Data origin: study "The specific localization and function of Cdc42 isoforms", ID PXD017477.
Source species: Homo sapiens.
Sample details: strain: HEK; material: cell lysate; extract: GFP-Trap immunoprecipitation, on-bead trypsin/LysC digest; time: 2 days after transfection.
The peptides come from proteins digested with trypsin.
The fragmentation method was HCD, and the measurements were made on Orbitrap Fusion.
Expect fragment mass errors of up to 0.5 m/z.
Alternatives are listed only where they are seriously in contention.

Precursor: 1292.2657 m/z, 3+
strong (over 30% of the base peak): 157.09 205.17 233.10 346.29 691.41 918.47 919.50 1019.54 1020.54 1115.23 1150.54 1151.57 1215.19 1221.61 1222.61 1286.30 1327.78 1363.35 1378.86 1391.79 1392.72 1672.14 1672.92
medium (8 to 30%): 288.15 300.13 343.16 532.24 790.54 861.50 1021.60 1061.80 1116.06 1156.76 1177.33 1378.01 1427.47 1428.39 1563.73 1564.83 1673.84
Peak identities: 691.41 y5 | 790.54 y6 +V | 861.50 y7 +A | 918.47 y8 +G | 1019.54 y9 +T | 1150.54 y10 +M | 1221.61 y11 +A | 1391.79 y13 +GL | 1563.73 y15 +GD | 1378.01 y27++ | 1427.47 y28++ +V | 1672.14 y32++ | 1115.23 y32+++ | 1177.33 y34+++ +GE | 233.10 b2 +TM | 532.24 b5 +IGE | 1428.39 b28++ | 1061.80 b32+++ | 157.09 y1-H2O | 288.15 y2-H2O | 205.17 a2 | 346.29 b3 or y5++ | 1286.30 p-H2O+++ | 919.50 y8 13C | 1020.54 y9 13C | 1151.57 y10 13C | 1222.61 y11 13C | 1392.72 y13 13C | 1564.83 y15 13C
Assignment: TMIGEPMNFVHLTHIGSGEMGAGDGLAMTGAVQEQMR via the M+1 peak
Est. probability: 45%
Close rivals: TMIGEPMN[Deamidated]FVHLTHIGSGEMGAGDGLAMTGAVQEQMR - 10%
Neutral mass: 3873.775 Da (M+1 peak)